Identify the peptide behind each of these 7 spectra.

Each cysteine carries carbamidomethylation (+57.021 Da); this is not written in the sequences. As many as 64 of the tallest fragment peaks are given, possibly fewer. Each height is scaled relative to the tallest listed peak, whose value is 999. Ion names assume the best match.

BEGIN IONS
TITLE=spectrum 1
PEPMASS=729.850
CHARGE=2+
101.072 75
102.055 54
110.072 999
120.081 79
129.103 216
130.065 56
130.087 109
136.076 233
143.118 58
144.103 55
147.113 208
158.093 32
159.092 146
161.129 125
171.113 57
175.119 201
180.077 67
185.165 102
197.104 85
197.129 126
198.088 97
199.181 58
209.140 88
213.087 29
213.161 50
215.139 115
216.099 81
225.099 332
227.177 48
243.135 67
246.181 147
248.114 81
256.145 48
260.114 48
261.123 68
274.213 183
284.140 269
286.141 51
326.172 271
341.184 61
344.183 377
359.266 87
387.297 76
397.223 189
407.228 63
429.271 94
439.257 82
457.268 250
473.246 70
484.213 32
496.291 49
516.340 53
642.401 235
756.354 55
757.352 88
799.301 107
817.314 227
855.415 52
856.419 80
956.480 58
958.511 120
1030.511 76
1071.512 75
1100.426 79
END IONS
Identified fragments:
- 147.113: y1 +K
- 246.181: y2 +V
- 359.266: y3 +I
- 642.401: y5 +PW
- 225.099: b2 +HS
- 817.314: b7
- 129.103: y1-H2O
- 130.087: y1-NH3
- 799.301: b7-H2O
- 197.104: a2
- 397.223: PWI internal
- 496.291: PWIV internal
- 102.055: E immonium
- 110.072: H immonium
- 136.076: Y immonium
- 159.092: W immonium
Candidate: HSAYENDPWIVK
Match confidence: 90%
Modified residues: none; Intensity explained: 43%; Bond coverage: 5 of 11; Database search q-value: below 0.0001

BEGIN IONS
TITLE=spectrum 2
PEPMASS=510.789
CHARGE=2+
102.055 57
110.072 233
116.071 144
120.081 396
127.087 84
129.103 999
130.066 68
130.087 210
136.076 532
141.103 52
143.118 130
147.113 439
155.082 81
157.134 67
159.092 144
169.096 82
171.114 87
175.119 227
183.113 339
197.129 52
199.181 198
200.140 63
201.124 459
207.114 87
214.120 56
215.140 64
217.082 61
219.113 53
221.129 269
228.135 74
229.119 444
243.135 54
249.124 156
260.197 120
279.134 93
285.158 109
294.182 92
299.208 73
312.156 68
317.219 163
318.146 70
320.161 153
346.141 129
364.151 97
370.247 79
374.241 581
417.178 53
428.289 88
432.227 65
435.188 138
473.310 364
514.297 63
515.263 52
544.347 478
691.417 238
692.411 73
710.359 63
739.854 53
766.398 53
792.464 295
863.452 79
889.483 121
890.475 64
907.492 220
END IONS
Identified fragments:
- 147.113: y1 +K
- 260.197: y2 +I
- 317.219: y3 +G
- 374.241: y4 +G
- 473.310: y5 +V
- 544.347: y6 +A
- 691.417: y7 +F
- 792.464: y8 +T
- 907.492: y9 +D
- 229.119: b2 +ID
- 129.103: y1-H2O
- 130.087: y1-NH3
- 299.208: y3-H2O
- 889.483: y9-H2O
- 312.156: b3-H2O
- 201.124: a2
- 143.118: AV-CO internal
- 171.114: AV internal
- 214.120: VGG internal
- 217.082: DT internal
- 219.113: FA internal
- 221.129: TF-CO internal
- 228.135: AVG internal
- 249.124: TF internal
- 285.158: AVGG internal
- 320.161: TFA internal
- 346.141: DTF-H2O internal
- 364.151: DTF internal
- 435.188: DTFA internal
- 120.081: F immonium
Candidate: IDTFAVGGIK
Match confidence: 99%
Modified residues: none; Intensity explained: 66%; Bond coverage: 9 of 9; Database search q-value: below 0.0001

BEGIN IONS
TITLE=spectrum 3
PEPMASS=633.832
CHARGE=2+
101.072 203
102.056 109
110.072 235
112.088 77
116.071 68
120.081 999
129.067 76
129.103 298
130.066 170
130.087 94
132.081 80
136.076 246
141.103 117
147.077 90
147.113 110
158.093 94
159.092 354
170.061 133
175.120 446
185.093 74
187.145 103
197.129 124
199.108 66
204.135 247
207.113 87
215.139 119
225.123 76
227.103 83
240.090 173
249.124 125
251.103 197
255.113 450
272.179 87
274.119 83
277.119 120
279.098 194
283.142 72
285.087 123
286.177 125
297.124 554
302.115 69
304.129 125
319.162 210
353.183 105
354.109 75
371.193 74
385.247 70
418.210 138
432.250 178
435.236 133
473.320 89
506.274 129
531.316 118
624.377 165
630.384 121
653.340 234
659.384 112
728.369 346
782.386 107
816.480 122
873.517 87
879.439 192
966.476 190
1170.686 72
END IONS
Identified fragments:
- 147.113: y1 +K
- 204.135: y2 +G
- 319.162: y3 +D
- 432.250: y4 +I
- 531.316: y5 +V
- 630.384: y6 +V
- 816.480: y8 +SV
- 129.103: y1-H2O
- 130.087: y1-NH3
- 304.129: b3-H2O
- 147.077: a2
- 286.177: SVV internal
- 385.247: SVVV internal
- 102.056: E immonium
- 120.081: F immonium
Candidate: SSFESVVVIDGK
Match confidence: 99%
Modified residues: none; Intensity explained: 29%; Bond coverage: 7 of 11; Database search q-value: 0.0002

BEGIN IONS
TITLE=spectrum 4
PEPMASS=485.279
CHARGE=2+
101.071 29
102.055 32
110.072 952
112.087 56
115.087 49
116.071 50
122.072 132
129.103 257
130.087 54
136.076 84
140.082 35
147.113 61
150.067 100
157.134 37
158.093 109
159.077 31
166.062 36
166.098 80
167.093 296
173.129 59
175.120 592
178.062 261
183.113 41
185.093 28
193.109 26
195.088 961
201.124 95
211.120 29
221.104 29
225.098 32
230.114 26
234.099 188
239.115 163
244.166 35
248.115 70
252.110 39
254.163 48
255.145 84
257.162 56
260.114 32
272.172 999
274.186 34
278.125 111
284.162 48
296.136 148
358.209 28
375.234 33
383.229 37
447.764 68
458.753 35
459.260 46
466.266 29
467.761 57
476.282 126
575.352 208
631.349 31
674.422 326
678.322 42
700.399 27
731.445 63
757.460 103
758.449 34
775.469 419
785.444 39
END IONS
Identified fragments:
- 175.120: y1 +R
- 274.186: y2 +V
- 375.234: y3 +T
- 476.282: y4 +T
- 575.352: y5 +V
- 674.422: y6 +V
- 775.469: y7 +T
- 195.088: b2 +GH
- 296.136: b3 +T
- 158.093: y1-NH3
- 257.162: y2-NH3
- 358.209: y3-NH3
- 459.260: y4-NH3
- 757.460: y7-H2O
- 758.449: y7-NH3
- 447.764: y8-H2O(2+)
- 278.125: b3-H2O
- 167.093: a2
- 173.129: TV-CO internal
- 183.113: TV-H2O internal
- 201.124: TV internal
- 211.120: HT-CO internal
- 221.104: HT-H2O internal
- 239.115: HT internal
- 110.072: H immonium
- 112.087: R-NH3 immonium
Candidate: GHTVVTTVR
Match confidence: 99%
Modified residues: none; Intensity explained: 61%; Bond coverage: 7 of 8; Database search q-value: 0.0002

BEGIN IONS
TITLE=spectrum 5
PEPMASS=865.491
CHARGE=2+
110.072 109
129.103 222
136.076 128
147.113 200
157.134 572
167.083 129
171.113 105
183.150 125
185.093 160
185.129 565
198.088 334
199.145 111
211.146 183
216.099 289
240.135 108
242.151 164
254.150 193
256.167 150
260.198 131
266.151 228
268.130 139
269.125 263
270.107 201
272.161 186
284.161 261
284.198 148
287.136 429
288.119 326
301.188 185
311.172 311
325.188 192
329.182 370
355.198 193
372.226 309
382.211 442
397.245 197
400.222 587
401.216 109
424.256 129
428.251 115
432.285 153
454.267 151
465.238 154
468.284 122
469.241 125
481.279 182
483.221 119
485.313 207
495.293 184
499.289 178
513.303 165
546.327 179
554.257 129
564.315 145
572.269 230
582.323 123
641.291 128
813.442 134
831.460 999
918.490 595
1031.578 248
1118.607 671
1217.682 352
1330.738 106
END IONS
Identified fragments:
- 147.113: y1 +K
- 260.198: y2 +I
- 432.285: y4 +TA
- 546.327: y5 +N
- 831.460: y8 +PST
- 918.490: y9 +S
- 1031.578: y10 +L
- 1118.607: y11 +S
- 1217.682: y12 +V
- 185.129: b2 +AI
- 242.151: b3 +G
- 329.182: b4 +S
- 400.222: b5 +A
- 513.303: b6 +L
- 129.103: y1-H2O
- 813.442: y8-H2O
- 311.172: b4-H2O
- 382.211: b5-H2O
- 495.293: b6-H2O
- 157.134: a2
- 301.188: a4
- 372.226: a5
- 485.313: a6
- 167.083: SP-H2O internal
- 171.113: IG internal
- 185.093: SP internal
- 198.088: TN-H2O internal
- 216.099: TN internal
- 254.150: SAL-H2O internal
- 269.125: NTA-H2O internal
- 272.161: SAL internal
- 284.198: ALV internal
- 287.136: NTA internal
- 572.269: PSTNTA internal
Candidate: AIGSALVSLSPSTNTAIK
Match confidence: 99%
Modified residues: none; Intensity explained: 69%; Bond coverage: 13 of 17; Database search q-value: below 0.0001

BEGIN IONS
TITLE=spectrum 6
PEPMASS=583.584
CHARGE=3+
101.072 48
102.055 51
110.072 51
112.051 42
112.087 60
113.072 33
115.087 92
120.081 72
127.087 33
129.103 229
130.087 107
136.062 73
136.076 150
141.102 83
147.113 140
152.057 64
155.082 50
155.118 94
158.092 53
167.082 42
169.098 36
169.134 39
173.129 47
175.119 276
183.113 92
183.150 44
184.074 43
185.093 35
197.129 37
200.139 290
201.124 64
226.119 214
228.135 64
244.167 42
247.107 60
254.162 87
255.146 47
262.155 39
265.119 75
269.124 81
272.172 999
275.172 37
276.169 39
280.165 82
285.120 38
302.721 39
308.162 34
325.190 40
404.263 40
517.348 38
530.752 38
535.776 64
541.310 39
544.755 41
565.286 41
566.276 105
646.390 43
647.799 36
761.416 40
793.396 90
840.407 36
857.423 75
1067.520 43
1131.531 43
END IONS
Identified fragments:
- 147.113: y1 +K
- 404.263: y3 +TR
- 517.348: y4 +L
- 646.390: y5 +E
- 761.416: y6 +D
- 228.135: b2 +NI
- 129.103: y1-H2O
- 130.087: y1-NH3
- 530.752: y9-H3PO4(2+)
- 1131.531: y10-H3PO4
- 647.799: y11-H3PO4(2+)
- 200.139: a2
- 102.055: E immonium
- 112.087: R-NH3 immonium
- 136.076: Y immonium
Candidate: NIEYAS(+79.97)DDDELTRK
Match confidence: 99%
Modified residues: phosphorylation on S6; Intensity explained: 25%; Bond coverage: 6 of 13

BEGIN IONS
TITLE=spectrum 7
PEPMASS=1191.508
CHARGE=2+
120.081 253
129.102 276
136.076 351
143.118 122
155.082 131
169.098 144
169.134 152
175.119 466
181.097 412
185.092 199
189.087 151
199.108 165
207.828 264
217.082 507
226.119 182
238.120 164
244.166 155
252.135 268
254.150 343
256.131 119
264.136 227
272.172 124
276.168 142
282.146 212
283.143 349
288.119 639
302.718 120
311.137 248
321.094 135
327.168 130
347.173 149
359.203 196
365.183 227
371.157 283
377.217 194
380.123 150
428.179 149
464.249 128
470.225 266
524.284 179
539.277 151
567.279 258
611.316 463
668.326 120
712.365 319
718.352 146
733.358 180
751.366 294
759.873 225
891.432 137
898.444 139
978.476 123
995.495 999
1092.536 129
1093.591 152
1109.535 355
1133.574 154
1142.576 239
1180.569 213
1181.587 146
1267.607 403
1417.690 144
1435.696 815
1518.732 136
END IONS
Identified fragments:
- 175.119: y1 +R
- 276.168: y2 +T
- 377.217: y3 +T
- 524.284: y4 +F
- 611.316: y5 +S
- 712.365: y6 +T
- 898.444: y7 +W
- 995.495: y8 +P
- 1109.535: y9 +N
- 1180.569: y10 +A
- 1267.607: y11 +S
- 1435.696: y13 +PA
- 718.352: y13(2+)
- 217.082: b2 +SE
- 288.119: b3 +A
- 359.203: y3-H2O
- 978.476: y8-NH3
- 1417.690: y13-H2O
- 1518.732: y14-H3PO4
- 759.873: y14-H3PO4(2+)
- 470.225: b5-H3PO4
- 567.279: b6-H3PO4
- 668.326: b7-H3PO4
- 189.087: a2
- 169.098: PA internal
- 181.097: PT-H2O internal
- 199.108: PT internal
- 238.120: PAS-H2O internal
- 256.131: PAS internal
- 327.168: PASA internal
- 380.123: T(+79.97)PT internal
- 120.081: F immonium
Candidate: SEAVT(+79.97)PTT(+79.97)PASANPWTSFTTR
Match confidence: 98%
Modified residues: phosphorylation on T5 and phosphorylation on T8; Intensity explained: 59%; Bond coverage: 14 of 20

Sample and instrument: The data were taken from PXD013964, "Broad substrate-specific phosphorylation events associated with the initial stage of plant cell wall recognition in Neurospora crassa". organism=Neurospora crassa. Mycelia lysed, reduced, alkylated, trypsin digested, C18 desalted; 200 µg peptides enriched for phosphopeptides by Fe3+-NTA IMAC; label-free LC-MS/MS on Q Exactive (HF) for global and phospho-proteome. Proteins were cut into peptides with trypsin.